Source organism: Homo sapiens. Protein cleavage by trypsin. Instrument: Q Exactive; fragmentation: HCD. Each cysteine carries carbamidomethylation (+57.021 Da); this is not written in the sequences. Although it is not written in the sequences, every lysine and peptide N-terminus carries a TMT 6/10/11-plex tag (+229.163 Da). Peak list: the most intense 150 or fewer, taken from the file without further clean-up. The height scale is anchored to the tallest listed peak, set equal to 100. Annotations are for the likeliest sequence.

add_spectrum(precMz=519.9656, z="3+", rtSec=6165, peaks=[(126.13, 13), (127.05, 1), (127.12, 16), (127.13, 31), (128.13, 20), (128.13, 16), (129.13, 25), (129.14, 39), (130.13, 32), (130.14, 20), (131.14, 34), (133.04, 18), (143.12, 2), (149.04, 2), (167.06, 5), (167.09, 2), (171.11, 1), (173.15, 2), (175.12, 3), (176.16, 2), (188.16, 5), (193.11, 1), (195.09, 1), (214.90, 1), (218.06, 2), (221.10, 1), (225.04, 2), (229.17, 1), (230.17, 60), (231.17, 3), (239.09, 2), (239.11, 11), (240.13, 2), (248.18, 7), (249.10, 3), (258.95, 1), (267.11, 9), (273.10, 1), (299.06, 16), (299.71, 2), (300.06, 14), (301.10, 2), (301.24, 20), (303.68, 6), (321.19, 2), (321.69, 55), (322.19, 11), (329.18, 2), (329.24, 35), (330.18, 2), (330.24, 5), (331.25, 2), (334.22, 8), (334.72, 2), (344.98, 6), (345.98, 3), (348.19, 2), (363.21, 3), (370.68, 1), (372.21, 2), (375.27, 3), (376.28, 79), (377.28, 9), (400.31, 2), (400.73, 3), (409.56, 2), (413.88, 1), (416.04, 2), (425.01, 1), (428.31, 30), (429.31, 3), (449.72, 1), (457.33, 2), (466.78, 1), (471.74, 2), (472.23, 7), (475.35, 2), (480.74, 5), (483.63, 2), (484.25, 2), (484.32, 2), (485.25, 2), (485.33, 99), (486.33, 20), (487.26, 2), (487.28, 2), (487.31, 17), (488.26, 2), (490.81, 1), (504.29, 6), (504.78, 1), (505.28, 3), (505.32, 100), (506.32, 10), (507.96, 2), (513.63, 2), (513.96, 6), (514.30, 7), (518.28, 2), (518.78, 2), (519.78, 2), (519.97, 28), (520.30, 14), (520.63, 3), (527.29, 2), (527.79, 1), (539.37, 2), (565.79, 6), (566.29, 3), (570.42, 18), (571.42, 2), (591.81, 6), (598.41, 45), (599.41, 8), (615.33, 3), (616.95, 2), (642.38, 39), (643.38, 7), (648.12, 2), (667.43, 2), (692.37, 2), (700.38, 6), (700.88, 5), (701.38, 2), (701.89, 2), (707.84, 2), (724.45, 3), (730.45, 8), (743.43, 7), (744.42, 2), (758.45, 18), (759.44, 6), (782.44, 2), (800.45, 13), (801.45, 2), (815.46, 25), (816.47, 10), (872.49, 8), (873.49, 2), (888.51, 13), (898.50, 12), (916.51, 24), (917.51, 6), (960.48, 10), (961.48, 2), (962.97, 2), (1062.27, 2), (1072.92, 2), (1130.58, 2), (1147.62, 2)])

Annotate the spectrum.
376.28: y1 +K
505.32: y2 +E
642.38: y3 +H
321.69: y3^2+
743.43: y4 +T
372.21: y4^2+
800.45: y5 +G
400.73: y5^2+
960.48: y6 +C
480.74: y6^2+
1130.58: y8 +GI
565.79: y8^2+
615.33: y9^2+ +V
329.24: b1 +V
428.31: b2 +V
485.33: b3 +G
598.41: b4 +I
758.45: b5 +C
815.46: b6 +G
916.51: b7 +T
527.29: b8^2+ +H
591.81: b9^2+ +E
487.31: y2-H2O
363.21: y4-H2O^2+
782.44: y5-H2O
471.74: y6-H2O^2+
472.23: y6-NH3^2+
898.50: b7-H2O
518.28: b8-H2O^2+
301.24: a1
400.31: a2
457.33: a3
570.42: a4
730.45: a5
888.51: a7
513.96: precursor-H2O^3+
519.97: precursor^3+
143.12: internal-GI-CO
171.11: internal-GI
218.06: internal-CG
221.10: internal-TH-H2O
239.11: internal-TH
249.10: internal-HE-H2O
267.11: internal-HE
133.04: immonium C(cam)
230.17: cleaved tag
126.13: reporter ion
127.12: reporter ion
127.13: reporter ion
128.13: reporter ion
128.13: reporter ion
129.13: reporter ion
129.14: reporter ion
130.13: reporter ion
130.14: reporter ion
131.14: reporter ion
231.17: cleaved tag isotope
322.19: y3^2+ isotope
330.24: b1 isotope
377.28: y1 isotope
429.31: b2 isotope
486.33: b3 isotope
506.32: y2 isotope
514.30: precursor-H2O^3+ isotope
518.78: b8-H2O^2+ isotope
520.30: precursor^3+ isotope
527.79: b8^2+ isotope
566.29: y8^2+ isotope
571.42: a4 isotope
599.41: b4 isotope
643.38: y3 isotope
759.44: b5 isotope
801.45: y5 isotope
816.47: b6 isotope
917.51: b7 isotope
961.48: y6 isotope

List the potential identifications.
VVGICGTHEK (99%)

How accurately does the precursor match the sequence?
With a calculated m/z of 519.9656, the error comes to 0.0 ppm.

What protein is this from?
Prostaglandin reductase 2 (PTGR2, Q8N8N7), residues 183 to 192.

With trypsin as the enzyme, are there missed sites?
It has none.

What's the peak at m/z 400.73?
m/z 400.73 is due to y5^2+, that is, the last 5 residues (GTHEK), charge 2+.